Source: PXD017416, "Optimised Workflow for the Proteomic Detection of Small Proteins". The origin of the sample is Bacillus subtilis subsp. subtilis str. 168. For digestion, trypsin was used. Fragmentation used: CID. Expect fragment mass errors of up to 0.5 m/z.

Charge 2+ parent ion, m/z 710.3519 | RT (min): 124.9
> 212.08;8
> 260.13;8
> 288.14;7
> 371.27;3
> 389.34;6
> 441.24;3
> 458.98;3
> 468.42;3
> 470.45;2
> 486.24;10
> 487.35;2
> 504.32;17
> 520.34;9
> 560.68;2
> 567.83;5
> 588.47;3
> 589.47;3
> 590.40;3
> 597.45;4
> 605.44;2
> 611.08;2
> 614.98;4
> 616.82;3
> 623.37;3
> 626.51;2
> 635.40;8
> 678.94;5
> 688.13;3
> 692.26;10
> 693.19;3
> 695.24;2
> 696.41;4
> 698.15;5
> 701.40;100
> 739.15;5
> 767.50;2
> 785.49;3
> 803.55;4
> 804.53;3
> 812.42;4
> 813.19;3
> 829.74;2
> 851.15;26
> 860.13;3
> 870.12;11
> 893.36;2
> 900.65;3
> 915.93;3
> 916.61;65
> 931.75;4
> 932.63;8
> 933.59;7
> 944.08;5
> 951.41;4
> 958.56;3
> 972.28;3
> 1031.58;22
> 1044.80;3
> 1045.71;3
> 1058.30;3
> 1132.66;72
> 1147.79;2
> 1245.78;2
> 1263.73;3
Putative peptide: (cam)-VMTDPIADMLTR, 0.80
Peak labels:
> 212.08;8 unassigned
> 260.13;8 a2
> 288.14;7 b2
> 371.27;3 unassigned
> 389.34;6 unassigned
> 441.24;3 unassigned
> 458.98;3 unassigned
> 468.42;3 unassigned
> 470.45;2 unassigned
> 486.24;10 b4-H2O
> 487.35;2 b4-H2O M+1
> 504.32;17 b4
> 520.34;9 y4
> 560.68;2 unassigned
> 567.83;5 unassigned
> 588.47;3 unassigned
> 589.47;3 unassigned
> 590.40;3 unassigned
> 597.45;4 unassigned
> 605.44;2 unassigned
> 611.08;2 unassigned
> 614.98;4 unassigned
> 616.82;3 unassigned
> 623.37;3 unassigned
> 626.51;2 unassigned
> 635.40;8 y5
> 678.94;5 unassigned
> 688.13;3 unassigned
> 692.26;10 unassigned
> 693.19;3 unassigned
> 695.24;2 unassigned
> 696.41;4 b6-H2O
> 698.15;5 unassigned
> 701.40;100 precursor-H2O++
> 739.15;5 unassigned
> 767.50;2 b7-H2O
> 785.49;3 b7
> 803.55;4 unassigned
> 804.53;3 unassigned
> 812.42;4 unassigned
> 813.19;3 unassigned
> 829.74;2 unassigned
> 851.15;26 unassigned
> 860.13;3 unassigned
> 870.12;11 unassigned
> 893.36;2 unassigned
> 900.65;3 unassigned
> 915.93;3 unassigned
> 916.61;65 y8
> 931.75;4 unassigned
> 932.63;8 unassigned
> 933.59;7 unassigned
> 944.08;5 unassigned
> 951.41;4 unassigned
> 958.56;3 unassigned
> 972.28;3 unassigned
> 1031.58;22 y9 or b9
> 1044.80;3 unassigned
> 1045.71;3 unassigned
> 1058.30;3 unassigned
> 1132.66;72 y10
> 1147.79;2 unassigned
> 1245.78;2 unassigned
> 1263.73;3 y11